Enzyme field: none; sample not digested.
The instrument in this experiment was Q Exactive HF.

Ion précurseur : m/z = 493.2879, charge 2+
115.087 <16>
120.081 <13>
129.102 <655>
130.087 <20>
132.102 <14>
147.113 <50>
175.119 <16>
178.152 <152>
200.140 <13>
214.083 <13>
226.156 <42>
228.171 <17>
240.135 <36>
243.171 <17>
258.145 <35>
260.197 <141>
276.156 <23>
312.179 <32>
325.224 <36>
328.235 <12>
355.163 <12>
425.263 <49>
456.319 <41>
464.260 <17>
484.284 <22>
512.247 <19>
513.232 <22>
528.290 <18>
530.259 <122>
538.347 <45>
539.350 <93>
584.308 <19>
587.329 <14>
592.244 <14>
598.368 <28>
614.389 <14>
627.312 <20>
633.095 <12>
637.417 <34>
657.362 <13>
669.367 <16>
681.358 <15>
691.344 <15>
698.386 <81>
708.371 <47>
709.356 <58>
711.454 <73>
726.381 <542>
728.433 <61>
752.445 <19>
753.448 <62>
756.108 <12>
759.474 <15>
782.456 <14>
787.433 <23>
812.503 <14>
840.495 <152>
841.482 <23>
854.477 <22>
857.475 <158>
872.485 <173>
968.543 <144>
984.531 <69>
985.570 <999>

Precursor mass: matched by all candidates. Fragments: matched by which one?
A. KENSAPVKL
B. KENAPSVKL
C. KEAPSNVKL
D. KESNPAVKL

Best fit: A

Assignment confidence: confident, 99%
Peak annotations:
- y1, 132.102
- b2-H2O, 240.135
- y2-NH3, 243.171
- b2, 258.145
- y2, 260.197
- internal-PVK, 325.224
- b3-NH3, 355.163
- y4, 456.319
- p-H2O 2+, 484.284
- b5-H2O, 512.247
- b5-NH3, 513.232
- b5, 530.259
- y6, 614.389
- b6, 627.312
- a7, 698.386
- b7-H2O, 708.371
- b7-NH3, 709.356
- b7, 726.381
- y7, 728.433
- b8, 854.477
- y8, 857.475
- p, 985.570
Probably co-isolated: GSSDVIIHR [z=2] - y1 175.119, y2 312.179, y3 425.263, y4 538.347, y5 637.417, y6 752.445